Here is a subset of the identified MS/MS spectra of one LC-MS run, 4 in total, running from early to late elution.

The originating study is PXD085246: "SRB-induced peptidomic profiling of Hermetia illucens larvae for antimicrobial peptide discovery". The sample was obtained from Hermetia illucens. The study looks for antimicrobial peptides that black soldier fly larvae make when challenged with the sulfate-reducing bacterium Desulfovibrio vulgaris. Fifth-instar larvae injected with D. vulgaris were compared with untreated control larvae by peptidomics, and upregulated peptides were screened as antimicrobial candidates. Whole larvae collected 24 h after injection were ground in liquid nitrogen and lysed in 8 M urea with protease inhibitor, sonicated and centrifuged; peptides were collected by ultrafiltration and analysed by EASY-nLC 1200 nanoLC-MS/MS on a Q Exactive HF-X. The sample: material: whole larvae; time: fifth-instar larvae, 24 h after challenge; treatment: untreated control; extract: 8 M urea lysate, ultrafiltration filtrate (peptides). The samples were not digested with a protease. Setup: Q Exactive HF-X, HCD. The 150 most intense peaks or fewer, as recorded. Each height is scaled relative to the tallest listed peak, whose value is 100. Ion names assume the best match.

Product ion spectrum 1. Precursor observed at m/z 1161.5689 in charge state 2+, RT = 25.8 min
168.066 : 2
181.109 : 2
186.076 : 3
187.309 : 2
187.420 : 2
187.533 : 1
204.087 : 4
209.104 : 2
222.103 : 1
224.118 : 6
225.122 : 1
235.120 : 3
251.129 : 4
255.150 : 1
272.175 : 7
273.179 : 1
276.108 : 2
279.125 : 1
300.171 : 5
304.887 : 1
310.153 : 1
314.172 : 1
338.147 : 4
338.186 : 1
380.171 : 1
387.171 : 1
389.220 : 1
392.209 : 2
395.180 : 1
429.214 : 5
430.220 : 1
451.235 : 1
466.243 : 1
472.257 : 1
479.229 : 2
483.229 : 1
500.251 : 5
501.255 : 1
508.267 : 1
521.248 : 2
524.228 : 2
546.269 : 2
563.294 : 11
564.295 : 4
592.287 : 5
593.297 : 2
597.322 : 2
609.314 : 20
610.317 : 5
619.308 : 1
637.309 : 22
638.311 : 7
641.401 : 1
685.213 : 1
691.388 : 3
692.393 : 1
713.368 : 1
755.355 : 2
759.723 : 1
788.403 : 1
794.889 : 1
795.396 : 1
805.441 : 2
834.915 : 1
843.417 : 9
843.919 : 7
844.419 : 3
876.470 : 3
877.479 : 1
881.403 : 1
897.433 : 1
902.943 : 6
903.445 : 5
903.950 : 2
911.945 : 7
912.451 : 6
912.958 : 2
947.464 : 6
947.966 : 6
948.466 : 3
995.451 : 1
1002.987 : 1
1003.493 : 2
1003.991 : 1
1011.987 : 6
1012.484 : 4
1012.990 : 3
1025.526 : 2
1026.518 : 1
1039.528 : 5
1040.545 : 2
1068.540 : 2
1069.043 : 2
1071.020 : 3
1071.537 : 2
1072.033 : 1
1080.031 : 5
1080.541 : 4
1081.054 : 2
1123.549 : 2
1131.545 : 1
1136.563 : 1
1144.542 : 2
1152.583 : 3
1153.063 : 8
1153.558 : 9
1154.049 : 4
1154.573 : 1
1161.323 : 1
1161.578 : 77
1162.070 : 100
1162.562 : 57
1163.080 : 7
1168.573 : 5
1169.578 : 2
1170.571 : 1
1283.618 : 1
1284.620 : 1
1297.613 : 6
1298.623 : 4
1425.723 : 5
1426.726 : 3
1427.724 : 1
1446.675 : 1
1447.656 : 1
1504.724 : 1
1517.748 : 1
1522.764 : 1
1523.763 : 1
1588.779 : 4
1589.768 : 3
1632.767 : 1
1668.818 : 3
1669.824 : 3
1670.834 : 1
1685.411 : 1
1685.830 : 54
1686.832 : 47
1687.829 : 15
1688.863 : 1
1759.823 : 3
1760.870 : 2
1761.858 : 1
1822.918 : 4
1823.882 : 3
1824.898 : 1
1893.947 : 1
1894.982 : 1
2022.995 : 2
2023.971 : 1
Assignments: 338.186 y2, 466.243 y3, 563.294 y4, 691.388 y5, 805.441 y6, 876.470 y7, 1039.528 y8, 1168.573 y9, 1297.613 y10, 1425.723 y11, 713.368 y11(2+), 1588.779 y12, 794.889 y12(2+), 1685.830 y13, 843.417 y13(2+), 1822.918 y14, 911.945 y14(2+), 1893.947 y15, 947.464 y15(2+), 2022.995 y16, 1011.987 y16(2+), 1068.540 y17(2+), 300.171 b2, 429.214 b3, 500.251 b4, 637.309 b5, 897.433 b7, 1025.526 b8, 1283.618 b10, 1446.675 b11, 1759.823 b14, 1071.020 b17(2+), 546.269 y4-NH3, 788.403 y6-NH3, 1668.818 y13-NH3, 834.915 y13-NH3(2+), 902.943 y14-H2O(2+), 1002.987 y16-H2O(2+), 1003.493 y16-NH3(2+), 619.308 b5-H2O, 1136.563 b9-H2O, 272.175 a2, 472.257 a4, 609.314 a5, 1152.583 precursor-H2O(2+), 1153.063 precursor-NH3(2+), 181.109 int AH-CO, 209.104 int AH, 235.120 int HP, 314.172 int IEA, 338.147 int EAH, 389.220 int PYK, 273.179 a2+i, 430.220 b3+i, 501.255 b4+i, 564.295 y4+i, 610.317 a5+i, 638.311 b5+i, 692.393 y5+i, 795.396 y12(2+)+i, 843.919 y13(2+)+i, 844.419 y13(2+)+2i, 877.479 y7+i, 903.445 y14-H2O(2+)+i, 903.950 y14-H2O(2+)+2i, 912.451 y14(2+)+i, 912.958 y14(2+)+2i, 947.966 y15(2+)+i, 948.466 y15(2+)+2i, 1003.991 y16-NH3(2+)+i, 1012.484 y16(2+)+i, 1012.990 y16(2+)+2i, 1069.043 y17(2+)+i, 1153.558 precursor-NH3(2+)+i, 1169.578 y9+i, 1284.620 b10+i, 1298.623 y10+i, 1426.726 y11+i, 1427.724 y11+2i, 1669.824 y13-NH3+i, 1670.834 y13-NH3+2i, 1686.832 y13+i, 1687.829 y13+2i
Candidate: WIEAHPYKEEYANKPQRY
Conf.: near certain, 99%
Not ruled out: nothing close

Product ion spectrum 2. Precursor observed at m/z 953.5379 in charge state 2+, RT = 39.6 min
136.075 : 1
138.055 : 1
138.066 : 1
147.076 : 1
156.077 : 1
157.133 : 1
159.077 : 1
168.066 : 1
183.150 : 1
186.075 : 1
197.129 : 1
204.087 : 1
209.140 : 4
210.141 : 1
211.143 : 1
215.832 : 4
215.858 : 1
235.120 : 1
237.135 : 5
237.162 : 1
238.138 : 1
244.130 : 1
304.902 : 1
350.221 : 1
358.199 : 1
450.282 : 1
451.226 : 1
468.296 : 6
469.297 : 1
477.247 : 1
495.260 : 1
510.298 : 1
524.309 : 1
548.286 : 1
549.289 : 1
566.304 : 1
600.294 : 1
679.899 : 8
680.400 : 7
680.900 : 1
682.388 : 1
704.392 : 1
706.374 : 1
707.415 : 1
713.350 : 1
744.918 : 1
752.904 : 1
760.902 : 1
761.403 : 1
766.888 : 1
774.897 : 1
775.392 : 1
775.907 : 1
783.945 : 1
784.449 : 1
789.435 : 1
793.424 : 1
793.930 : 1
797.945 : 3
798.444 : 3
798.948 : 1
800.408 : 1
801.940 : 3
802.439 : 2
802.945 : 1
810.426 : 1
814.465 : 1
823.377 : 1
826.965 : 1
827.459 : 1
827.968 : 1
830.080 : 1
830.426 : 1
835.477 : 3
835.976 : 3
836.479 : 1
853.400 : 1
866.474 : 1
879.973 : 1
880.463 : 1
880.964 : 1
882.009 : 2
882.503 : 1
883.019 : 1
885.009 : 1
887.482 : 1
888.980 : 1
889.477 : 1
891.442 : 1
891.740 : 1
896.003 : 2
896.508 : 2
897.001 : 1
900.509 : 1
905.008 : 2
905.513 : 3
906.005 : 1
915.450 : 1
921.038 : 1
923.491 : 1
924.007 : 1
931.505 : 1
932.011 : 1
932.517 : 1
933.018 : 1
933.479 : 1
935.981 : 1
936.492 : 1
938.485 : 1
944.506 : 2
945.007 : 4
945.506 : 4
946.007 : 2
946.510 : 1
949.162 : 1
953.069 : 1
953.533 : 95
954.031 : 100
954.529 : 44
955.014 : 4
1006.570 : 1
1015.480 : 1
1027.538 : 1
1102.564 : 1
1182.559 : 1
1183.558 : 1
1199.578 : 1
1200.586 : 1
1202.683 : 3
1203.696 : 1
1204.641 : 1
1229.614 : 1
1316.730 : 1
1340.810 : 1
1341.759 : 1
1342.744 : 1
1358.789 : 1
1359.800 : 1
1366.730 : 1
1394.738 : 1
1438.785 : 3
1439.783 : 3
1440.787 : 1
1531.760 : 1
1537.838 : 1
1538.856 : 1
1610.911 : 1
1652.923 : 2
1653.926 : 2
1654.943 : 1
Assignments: 468.296 y4, 682.388 y6, 1006.570 y9, 1202.683 y11, 1358.789 y12, 679.899 y12(2+), 835.477 y15(2+), 885.009 y16(2+), 237.135 b2, 548.286 b5, 704.392 b6, 900.509 b8, 1438.785 b13, 797.945 b14(2+), 896.003 b16(2+), 197.129 y2-H2O, 450.282 y4-H2O, 566.304 y5-NH3, 793.424 y7-NH3, 1341.759 y12-NH3, 1652.923 y15-NH3, 826.965 y15-NH3(2+), 789.435 b14-NH3(2+), 887.482 b16-NH3(2+), 209.140 a2, 953.533 precursor(2+), 210.141 a2+i, 238.138 b2+i, 469.297 y4+i, 549.289 b5+i, 680.400 y12(2+)+i, 680.900 y12(2+)+2i, 798.444 b14(2+)+i, 798.948 b14(2+)+2i, 835.976 y15(2+)+i, 836.479 y15(2+)+2i, 896.508 b16(2+)+i, 954.031 precursor(2+)+i, 954.529 precursor(2+)+2i, 1203.696 y11+i, 1359.800 y12+i, 1439.783 b13+i, 1440.787 b13+2i, 1653.926 y15-NH3+i, 1654.943 y15-NH3+2i
Candidate: HVPVDRPVPVQVDRPVP
Conf.: near certain, 99%
Not ruled out: nothing close

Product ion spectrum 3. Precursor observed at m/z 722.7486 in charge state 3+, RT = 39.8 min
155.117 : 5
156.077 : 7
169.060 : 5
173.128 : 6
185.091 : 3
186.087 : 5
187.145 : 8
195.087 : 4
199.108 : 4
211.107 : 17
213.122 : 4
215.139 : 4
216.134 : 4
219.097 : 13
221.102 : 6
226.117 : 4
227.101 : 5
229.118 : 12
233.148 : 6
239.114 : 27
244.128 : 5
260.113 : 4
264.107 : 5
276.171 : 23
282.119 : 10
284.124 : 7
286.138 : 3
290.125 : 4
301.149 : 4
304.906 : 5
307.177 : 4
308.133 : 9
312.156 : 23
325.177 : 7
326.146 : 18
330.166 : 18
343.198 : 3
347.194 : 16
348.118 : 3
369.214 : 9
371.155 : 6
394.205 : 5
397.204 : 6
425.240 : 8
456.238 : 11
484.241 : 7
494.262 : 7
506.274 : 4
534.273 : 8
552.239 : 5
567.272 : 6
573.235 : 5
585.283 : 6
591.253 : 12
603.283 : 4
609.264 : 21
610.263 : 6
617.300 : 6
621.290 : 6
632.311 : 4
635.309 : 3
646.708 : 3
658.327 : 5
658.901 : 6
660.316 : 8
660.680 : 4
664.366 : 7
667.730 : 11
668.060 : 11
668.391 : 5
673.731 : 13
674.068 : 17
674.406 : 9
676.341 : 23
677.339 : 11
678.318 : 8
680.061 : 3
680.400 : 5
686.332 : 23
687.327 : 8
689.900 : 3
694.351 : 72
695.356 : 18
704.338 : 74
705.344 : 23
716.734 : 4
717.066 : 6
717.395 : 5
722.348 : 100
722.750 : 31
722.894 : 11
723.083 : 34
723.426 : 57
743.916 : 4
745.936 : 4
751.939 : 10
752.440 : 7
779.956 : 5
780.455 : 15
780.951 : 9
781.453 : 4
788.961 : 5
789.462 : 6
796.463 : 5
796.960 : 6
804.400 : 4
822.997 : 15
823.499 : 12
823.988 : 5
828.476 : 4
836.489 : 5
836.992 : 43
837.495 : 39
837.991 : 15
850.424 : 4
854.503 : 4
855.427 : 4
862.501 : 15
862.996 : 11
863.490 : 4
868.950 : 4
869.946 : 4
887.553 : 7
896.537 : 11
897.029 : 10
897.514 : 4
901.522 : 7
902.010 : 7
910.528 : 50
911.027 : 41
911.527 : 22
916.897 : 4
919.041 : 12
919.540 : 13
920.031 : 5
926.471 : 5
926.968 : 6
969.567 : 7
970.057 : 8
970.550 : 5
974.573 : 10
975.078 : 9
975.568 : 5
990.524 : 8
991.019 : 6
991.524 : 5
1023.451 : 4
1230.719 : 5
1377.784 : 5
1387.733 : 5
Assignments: 219.097 y2, 347.194 y3, 494.262 y4, 664.366 y6, 850.424 y8, 862.501 y15(2+), 919.041 y16(2+), 969.567 y17(2+), 646.708 y17(3+), 229.118 b2, 330.166 b3, 658.901 b11(2+), 751.939 b13(2+), 780.455 b14(2+), 836.992 b15(2+), 910.528 b16(2+), 974.573 b17(2+), 745.936 y13-H2O(2+), 211.107 b2-H2O, 312.156 b3-H2O, 425.240 b4-H2O, 828.476 b15-NH3(2+), 901.522 b16-H2O(2+), 902.010 b16-NH3(2+), 717.066 precursor-NH3(3+), 722.750 precursor(3+), 286.138 int VAD, 717.395 precursor-NH3(3+)+i, 723.083 precursor(3+)+i, 752.440 b13(2+)+i, 780.951 b14(2+)+i, 781.453 b14(2+)+2i, 837.495 b15(2+)+i, 837.991 b15(2+)+2i, 862.996 y15(2+)+i, 863.490 y15(2+)+2i, 911.027 b16(2+)+i, 911.527 b16(2+)+2i, 919.540 y16(2+)+i, 975.078 b17(2+)+i
Candidate: (ac)-SVTISKKRKFVADGIFKAE
Conf.: near certain, 99%
Not ruled out: nothing close

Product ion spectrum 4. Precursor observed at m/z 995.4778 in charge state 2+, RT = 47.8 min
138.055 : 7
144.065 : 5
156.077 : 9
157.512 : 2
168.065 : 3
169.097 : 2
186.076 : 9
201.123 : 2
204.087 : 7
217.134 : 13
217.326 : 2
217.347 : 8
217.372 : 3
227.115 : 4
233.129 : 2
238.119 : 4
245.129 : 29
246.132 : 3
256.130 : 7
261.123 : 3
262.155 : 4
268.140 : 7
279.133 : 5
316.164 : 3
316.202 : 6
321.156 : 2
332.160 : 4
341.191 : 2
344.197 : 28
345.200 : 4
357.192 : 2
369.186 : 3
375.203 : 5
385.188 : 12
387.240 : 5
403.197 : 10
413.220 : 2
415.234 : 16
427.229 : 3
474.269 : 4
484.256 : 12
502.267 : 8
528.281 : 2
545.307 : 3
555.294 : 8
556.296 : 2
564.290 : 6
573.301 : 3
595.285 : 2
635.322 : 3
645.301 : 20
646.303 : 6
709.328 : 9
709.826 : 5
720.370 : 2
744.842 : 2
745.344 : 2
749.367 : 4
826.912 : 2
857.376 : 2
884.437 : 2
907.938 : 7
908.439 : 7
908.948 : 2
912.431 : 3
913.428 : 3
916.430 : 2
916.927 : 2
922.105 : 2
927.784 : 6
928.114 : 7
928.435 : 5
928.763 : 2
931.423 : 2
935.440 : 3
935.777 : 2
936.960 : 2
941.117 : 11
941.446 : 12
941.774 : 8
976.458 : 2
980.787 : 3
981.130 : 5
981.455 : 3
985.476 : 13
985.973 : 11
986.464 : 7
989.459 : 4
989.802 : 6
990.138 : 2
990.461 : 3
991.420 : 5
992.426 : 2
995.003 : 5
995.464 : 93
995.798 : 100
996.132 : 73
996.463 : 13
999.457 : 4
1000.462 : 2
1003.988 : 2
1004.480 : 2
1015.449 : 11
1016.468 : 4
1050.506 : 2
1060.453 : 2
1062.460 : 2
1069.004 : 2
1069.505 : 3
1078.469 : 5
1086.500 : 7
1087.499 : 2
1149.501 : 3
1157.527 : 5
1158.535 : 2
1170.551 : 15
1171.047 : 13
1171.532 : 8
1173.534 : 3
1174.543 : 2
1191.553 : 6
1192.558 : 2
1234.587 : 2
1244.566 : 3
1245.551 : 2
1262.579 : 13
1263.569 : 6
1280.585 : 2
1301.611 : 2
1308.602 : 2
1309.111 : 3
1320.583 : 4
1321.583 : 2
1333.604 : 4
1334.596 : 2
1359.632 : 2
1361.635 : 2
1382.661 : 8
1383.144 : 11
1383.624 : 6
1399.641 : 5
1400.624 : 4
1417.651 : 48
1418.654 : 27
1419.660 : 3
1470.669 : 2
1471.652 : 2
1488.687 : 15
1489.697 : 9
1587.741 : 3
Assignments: 156.077 y1, 227.115 y2, 427.229 y4, 564.290 y5, 635.322 y6, 749.367 y7, 912.431 y8, 999.457 y9, 1086.500 y10, 1157.527 y11, 1320.583 y12, 1417.651 y13, 709.328 y13(2+), 1488.687 y14, 744.842 y14(2+), 1587.741 y15, 916.430 y17(2+), 256.130 b3, 403.197 b4, 502.267 b5, 573.301 b6, 981.455 y9-H2O, 1399.641 y13-H2O, 1400.624 y13-NH3, 1470.669 y14-H2O, 1471.652 y14-NH3, 907.938 y17-NH3(2+), 238.119 b3-H2O, 385.188 b4-H2O, 484.256 b5-H2O, 555.294 b6-H2O, 375.203 a4, 474.269 a5, 545.307 a6, 316.164 int APF, 332.160 int APY, 344.197 int PFV, 415.234 int APFV, 345.200 int PFV+i, 556.296 b6-H2O+i, 709.826 y13(2+)+i, 745.344 y14(2+)+i, 908.439 y17-NH3(2+)+i, 908.948 y17-NH3(2+)+2i, 913.428 y8+i, 916.927 y17(2+)+i, 1000.462 y9+i, 1087.499 y10+i, 1158.535 y11+i, 1321.583 y12+i, 1418.654 y13+i, 1419.660 y13+2i, 1489.697 y14+i
Candidate: SAPFVAPYASSYNAHSIAH
Conf.: near certain, 99%
Not ruled out: nothing close